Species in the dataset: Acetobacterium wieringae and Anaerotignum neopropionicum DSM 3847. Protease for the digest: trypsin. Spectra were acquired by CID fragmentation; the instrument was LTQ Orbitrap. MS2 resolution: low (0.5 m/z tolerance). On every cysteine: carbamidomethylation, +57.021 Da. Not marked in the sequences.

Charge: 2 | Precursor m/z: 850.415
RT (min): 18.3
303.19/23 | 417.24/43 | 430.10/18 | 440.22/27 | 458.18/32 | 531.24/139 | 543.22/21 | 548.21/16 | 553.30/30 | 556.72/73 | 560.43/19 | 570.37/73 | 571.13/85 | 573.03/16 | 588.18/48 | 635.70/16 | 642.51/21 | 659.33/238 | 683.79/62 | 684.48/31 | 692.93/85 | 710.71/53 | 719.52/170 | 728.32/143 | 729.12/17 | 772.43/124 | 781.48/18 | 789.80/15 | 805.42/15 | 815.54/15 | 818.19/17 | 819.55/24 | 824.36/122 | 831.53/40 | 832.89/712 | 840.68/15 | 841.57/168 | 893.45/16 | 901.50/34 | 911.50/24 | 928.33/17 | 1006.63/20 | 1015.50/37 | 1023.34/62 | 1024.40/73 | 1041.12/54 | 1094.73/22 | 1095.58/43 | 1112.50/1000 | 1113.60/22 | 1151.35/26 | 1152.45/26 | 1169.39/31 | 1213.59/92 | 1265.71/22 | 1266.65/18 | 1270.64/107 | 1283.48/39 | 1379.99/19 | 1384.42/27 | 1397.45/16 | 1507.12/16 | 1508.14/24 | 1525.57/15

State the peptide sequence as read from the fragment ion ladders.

Neutral precursor mass: 1698.815 Da, from m/z 850.415 at charge 2+.

y series read C-terminus first; origin at water plus a proton (19.018):
y2 303.19: +284.17 = maybe F + H, or H + M(+15.99), or K/Q + R; order not shown
y3 417.24: +114.05 = N
y4 531.24: +114.00 = N
y5 659.33: +128.09 = K/Q
y6 772.43: +113.10 = L/I
y7 901.50: +129.07 = E
y8 1015.50: +114.00 = N
y9 1112.50: +97.00 = P
y10 1213.59: +101.09 = T
y11 1270.64: +57.05 = G
End of the y ladder to MH+: 429.18 = residues left unassigned

Start at 1.007 (a proton) and follow the b series from the N-terminus:
b(n) 588.18: +587.17 = residues left unassigned
b(n) 1283.48: +695.30 = residues left unassigned
What is left from the last b ion to MH+ less water: 398.33 = residues left unassigned

From these steps alone: <429.18>GTPNEL(K/Q)NN<284.17>. Mass does not tell L from I, so L stands for either.

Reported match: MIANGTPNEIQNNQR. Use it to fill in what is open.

429.18 = MIAN (calculated 429.205)
284.17 = QR (calculated 284.160)
Peptide mass: 1698.811 Da (calculated).

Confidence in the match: very high
Fragment annotation: 303.19 [y2]; 417.24 [y3]; 531.24 [y4]; 556.72 [y9^2+]; 570.37 [b6-H2O]; 571.13 [b6-NH3]; 588.18 [b6]; 659.33 [y5]; 683.79 [y12-H2O^2+]; 692.93 [y12^2+]; 719.52 [y13-H2O^2+]; 728.32 [y13^2+]; 772.43 [y6]; 841.57 [precursor-H2O^2+]; 901.50 [y7]; 911.50 [b9-NH3]; 1015.50 [y8]; 1023.34 [b10-H2O]; 1024.40 [b10-NH3]; 1095.58 [y9-NH3]; 1112.50 [y9]; 1113.60 [y9 13C]; 1213.59 [y10]; 1265.71 [b12-H2O]; 1270.64 [y11]; 1283.48 [b12]